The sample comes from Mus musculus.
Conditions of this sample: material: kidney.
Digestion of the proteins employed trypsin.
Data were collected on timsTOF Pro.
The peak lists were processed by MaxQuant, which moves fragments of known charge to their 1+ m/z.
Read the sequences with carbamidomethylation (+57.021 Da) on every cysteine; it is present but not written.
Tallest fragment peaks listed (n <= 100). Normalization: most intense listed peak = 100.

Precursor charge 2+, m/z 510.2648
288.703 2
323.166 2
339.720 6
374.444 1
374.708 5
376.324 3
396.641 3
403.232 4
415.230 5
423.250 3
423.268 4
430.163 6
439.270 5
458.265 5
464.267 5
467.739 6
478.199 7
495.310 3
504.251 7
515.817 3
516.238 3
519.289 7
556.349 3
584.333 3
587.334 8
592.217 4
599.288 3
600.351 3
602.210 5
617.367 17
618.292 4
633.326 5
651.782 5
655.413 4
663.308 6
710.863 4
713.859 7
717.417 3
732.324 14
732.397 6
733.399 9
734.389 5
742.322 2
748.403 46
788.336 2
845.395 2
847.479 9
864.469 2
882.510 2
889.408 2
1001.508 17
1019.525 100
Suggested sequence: DGVMK(hib)DIR 0.90
Elemental formula: C42H74N12O15S | Calculated mass: 1018.5117 Da | Precursor mass error: +3.3 ppm | Source protein: BRISC complex subunit Abraxas 2 (Abraxas2, Q3TCJ1) | Protein positions: 200-207 | Protein's organism: Mus musculus | Residues the ladder does not order: D1-G2
Fragment annotation: [(1019.525, "precursor"), (748.403, "y5"), (617.367, "y4"), (732.324, "b6"), (847.479, "y6"), (415.230, "y6-H2O^2"), (374.708, "y5^2"), (403.232, "y3"), (599.288, "b5-H2O"), (600.351, "y4-NH3"), (845.395, "b7")]